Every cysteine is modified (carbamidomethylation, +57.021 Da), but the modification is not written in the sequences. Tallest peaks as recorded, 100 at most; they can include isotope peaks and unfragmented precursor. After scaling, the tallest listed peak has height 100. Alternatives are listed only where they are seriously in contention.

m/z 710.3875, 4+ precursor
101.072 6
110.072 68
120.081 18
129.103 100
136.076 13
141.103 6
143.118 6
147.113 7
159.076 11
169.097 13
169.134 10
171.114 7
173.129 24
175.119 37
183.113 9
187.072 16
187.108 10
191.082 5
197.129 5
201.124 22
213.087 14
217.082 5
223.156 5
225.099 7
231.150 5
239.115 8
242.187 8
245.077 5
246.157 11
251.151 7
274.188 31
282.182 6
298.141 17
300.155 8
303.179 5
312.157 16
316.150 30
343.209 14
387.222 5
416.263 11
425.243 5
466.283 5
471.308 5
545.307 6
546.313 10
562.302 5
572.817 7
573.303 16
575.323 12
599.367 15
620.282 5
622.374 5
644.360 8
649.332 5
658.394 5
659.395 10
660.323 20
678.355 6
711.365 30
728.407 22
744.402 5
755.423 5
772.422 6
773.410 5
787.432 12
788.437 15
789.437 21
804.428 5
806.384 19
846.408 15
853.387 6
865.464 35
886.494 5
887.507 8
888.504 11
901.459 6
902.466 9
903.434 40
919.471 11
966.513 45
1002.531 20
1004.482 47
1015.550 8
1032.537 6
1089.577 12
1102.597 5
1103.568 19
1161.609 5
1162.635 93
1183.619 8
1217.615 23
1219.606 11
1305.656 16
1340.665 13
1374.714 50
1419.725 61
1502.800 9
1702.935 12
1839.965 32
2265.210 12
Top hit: DAIKFPDVIHSLKPDPVTHEQKPAR
Confidence in the match: 0.99
Formula: C128H204N36O37
Calculated mass: 2837.5188 Da
Protein match: catalase (katA1, A0ABY3YXX9)
Observed mass: 2837.521 Da
Residues whose order the peaks leave open: D1-A2, P6-I9, S11-L12, P14-D15, P16-V17
Ion assignments:
- Q immonium, 101.072
- H immonium, 110.072
- F immonium, 120.081
- a2+, 159.076
- y1+, 175.119
- b2+, 187.072
- y2+, 246.157
- b3+, 300.155
- int(PDV), 312.157
- y3+, 343.209
- int(PDVI), 425.243
- y4+, 471.308
- int(PDVIH), 562.302
- y10-H2O++, 572.817
- y10-NH3++, 573.303
- b5+, 575.323
- y5+, 599.367
- int(PDVIHS), 649.332
- y6+, 728.407
- y21+++, 804.428
- y7+, 865.464
- y8+, 966.513
- y10+, 1162.635
- y12+, 1374.714
- y13+, 1502.800
- y15+, 1702.935
- y16+, 1839.965

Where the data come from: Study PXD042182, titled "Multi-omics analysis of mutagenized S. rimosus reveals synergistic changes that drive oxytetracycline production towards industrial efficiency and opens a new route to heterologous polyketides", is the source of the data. The sample is from Streptomyces rimosus subsp. rimosus. Protein digestion was performed with trypsin. Measured on Q Exactive HF. Processing: isotope clusters collapsed and converted to charge 1; other peaks left as measured.